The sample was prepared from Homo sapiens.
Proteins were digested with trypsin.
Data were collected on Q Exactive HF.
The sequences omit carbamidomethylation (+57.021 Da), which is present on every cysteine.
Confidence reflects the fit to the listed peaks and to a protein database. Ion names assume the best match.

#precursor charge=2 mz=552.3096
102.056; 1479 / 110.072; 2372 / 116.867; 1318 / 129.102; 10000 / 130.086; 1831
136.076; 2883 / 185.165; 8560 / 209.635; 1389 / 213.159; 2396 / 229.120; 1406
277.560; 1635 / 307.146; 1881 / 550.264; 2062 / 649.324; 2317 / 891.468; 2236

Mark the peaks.
307.146,y2
550.264,y4
649.324,y5
891.468,y7
213.159,b2
129.102,y1-H2O
130.086,y1-NH3
185.165,a2
229.120,internal-VE
102.056,imm(E)

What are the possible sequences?
IVELVKDCK (confidence 99%)